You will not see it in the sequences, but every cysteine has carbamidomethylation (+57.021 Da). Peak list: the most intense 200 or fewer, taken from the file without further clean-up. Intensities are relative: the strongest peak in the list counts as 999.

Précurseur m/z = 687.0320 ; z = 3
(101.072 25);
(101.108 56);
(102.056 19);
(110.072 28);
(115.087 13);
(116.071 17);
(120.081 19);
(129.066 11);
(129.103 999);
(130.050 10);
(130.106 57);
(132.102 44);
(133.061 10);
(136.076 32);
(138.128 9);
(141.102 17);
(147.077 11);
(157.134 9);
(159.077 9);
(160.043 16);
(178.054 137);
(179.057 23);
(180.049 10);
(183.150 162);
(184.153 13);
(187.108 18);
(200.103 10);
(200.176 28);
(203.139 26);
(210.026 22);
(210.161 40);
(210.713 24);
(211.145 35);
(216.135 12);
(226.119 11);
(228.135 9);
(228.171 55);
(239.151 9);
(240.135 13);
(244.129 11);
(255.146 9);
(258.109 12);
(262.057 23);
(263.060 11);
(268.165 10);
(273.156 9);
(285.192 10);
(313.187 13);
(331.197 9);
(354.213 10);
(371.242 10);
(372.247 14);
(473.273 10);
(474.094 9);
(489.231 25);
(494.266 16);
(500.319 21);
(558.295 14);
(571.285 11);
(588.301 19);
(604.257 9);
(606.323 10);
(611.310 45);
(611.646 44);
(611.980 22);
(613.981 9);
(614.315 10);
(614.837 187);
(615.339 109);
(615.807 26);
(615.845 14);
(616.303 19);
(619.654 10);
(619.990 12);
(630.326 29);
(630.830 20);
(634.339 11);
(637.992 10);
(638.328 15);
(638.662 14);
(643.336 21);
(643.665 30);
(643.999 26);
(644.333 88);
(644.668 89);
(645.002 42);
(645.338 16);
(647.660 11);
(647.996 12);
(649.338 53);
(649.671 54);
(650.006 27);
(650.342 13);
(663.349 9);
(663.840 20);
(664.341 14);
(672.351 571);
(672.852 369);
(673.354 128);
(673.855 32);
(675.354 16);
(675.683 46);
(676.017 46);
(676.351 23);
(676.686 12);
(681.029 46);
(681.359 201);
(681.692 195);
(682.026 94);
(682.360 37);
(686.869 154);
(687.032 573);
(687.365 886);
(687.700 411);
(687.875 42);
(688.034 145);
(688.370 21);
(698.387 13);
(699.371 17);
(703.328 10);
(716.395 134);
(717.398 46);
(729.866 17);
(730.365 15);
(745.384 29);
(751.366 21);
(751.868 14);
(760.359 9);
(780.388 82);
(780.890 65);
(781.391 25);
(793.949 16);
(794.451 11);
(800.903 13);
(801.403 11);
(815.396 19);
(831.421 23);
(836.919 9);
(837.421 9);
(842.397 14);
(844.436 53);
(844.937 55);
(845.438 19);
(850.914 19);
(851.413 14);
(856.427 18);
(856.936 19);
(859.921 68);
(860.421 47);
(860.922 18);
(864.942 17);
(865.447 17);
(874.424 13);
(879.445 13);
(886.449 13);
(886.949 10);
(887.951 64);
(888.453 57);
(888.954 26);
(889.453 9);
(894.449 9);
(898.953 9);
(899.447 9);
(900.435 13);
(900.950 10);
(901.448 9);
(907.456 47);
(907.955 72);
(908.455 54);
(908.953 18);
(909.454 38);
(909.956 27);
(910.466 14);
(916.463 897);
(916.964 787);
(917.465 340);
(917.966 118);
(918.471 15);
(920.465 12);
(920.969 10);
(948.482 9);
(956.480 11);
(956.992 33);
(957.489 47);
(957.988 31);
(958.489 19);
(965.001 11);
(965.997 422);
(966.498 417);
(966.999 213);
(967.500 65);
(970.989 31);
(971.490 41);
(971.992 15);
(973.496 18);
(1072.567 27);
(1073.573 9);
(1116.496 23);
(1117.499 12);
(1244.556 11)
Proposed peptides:
1) KVGSKTDDRVVEREEQAI (high)
Mods: none
Molecular formula: C85H147N27O32
Error: +1.8 ppm
Bond coverage: 15 of 17
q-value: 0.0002
Order taken from the database: R13-E15
Assigned peaks:
y16(2+) 916.463
p(3+) isotope 687.365
y16(2+) isotope 916.964
p(3+) 687.032
y11(2+) 672.351
y17(2+) 965.997
y17(2+) isotope 966.498
p(3+) 2nd isotope 687.700
y11(2+) isotope 672.852
y16(2+) 2nd isotope 917.465
y17(2+) 2nd isotope 966.999
p-NH3(3+) 681.359
p-NH3(3+) isotope 681.692
y10(2+) 614.837
p(3+) 3rd isotope 688.034
b7 716.395
y11(2+) 2nd isotope 673.354
y16(2+) 3rd isotope 917.966
y10(2+) isotope 615.339
p-NH3(3+) 2nd isotope 682.026
y17(3+) isotope 644.668
y17(3+) 644.333
y13(2+) 780.388
y16-NH3(2+) 907.955
y17(2+) 3rd isotope 967.500
y13(2+) isotope 780.890
y15(2+) 887.951
y15(2+) isotope 888.453
a1 101.108
y14(2+) isotope 844.937
b2 228.171
y16-NH3(2+) isotope 908.455
b12-NH3(2+) 649.338
y14(2+) 844.436
y16-H2O(2+) 907.456
y17-NH3(2+) 957.489
p-H2O(3+) 681.029
b7 isotope 717.398
y16(3+) 611.310
y1 132.102
y16(3+) isotope 611.646
y17(3+) 2nd isotope 645.002
b2-H2O 210.161
y16-NH3(2+) 3rd isotope 909.454
p-NH3(3+) 3rd isotope 682.360
b2-NH3 211.145
y17-H2O(2+) 956.992
y11(2+) 3rd isotope 673.855
y17-NH3(2+) isotope 957.988
y6 745.384
a2 200.176
y9 1072.567
y2 203.139
y15(2+) 2nd isotope 888.954
y13(2+) 2nd isotope 781.391
imm(Q) 101.072
b8 831.421
y16(3+) 2nd isotope 611.980
b5 500.319
y11-NH3(2+) 663.840
imm(E) 102.056
y14(2+) 2nd isotope 845.438
y17-NH3(2+) 2nd isotope 958.489
y8 973.496
y16-NH3(2+) 2nd isotope 908.953
b7-NH3 699.371
b15(2+) isotope 865.447
y12(2+) 729.866
b15(2+) 864.942
y17(3+) 3rd isotope 645.338
b9(2+) 494.266
y12(2+) isotope 730.365
y10(2+) 2nd isotope 615.845
y11-NH3(2+) isotope 664.341
y15-NH3(2+) 879.445
y3-H2O 313.187
b7-H2O 698.387
y7 874.424
b16-NH3(2+) 920.465
SK internal 216.135
EQ internal 258.109
VGS-H2O internal 226.119
VGS internal 244.129
b3 285.192
b3-NH3 268.165
b4-H2O 354.213
y10-NH3(2+) 606.323
b16-NH3(2+) isotope 920.969
QA internal 200.103
y9 isotope 1073.573
GSK internal 273.156
GSK-H2O internal 255.146
y11-H2O(2+) 663.349
y15(2+) 3rd isotope 889.453
y3 331.197

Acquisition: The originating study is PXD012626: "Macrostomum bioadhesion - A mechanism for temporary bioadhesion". Source species: Macrostomum lignano. Sample conditions: strain: DV1; material: tail tissue; extract: deglycosylated. Cleaved with Lys-N. Acquisition: HCD on Q Exactive.